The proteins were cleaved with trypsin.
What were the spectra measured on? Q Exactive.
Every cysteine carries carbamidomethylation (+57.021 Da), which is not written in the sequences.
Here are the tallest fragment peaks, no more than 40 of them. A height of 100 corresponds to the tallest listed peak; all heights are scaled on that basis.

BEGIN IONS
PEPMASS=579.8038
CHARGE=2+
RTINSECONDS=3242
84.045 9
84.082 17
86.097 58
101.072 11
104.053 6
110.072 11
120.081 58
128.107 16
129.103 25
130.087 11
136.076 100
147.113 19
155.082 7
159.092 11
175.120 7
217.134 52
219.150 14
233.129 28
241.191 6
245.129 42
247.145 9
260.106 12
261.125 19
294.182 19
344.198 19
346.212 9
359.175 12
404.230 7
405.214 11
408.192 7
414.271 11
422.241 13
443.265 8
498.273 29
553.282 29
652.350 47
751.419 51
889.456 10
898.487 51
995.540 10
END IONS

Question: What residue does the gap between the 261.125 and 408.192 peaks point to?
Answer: gap=147.067; residue=phenylalanine (F); residue mass=147.068

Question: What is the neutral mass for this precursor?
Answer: Applying (m/z − 1.00728) × 2 yields 1157.593 Da.

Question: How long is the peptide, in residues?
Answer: The peptide is 9 residues long.

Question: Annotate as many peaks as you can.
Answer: 147.113 y1; 294.182 y2; 422.241 y3; 553.282 y4; 652.350 y5; 751.419 y6; 898.487 y7; 995.540 y8; 498.273 y8²⁺; 261.125 b2; 408.192 b3; 129.103 y1-H2O; 130.087 y1-NH3; 404.230 y3-H2O; 405.214 y3-NH3; 233.129 a2; 217.134 internal PF-CO; 219.150 internal FV-CO; 245.129 internal PF; 247.145 internal FV; 260.106 internal MQ; 344.198 internal PFV; 346.212 internal FVV; 359.175 internal VMQ; 443.265 internal PFVV; 84.045 imm. Q-NH3; 84.082 imm. K-NH3; 101.072 imm. Q; 104.053 imm. M; 120.081 imm. F; 136.076 imm. Y

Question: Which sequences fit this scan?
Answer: YPFVVMQFK
Est. probability: 0.99
Alternative assignments: none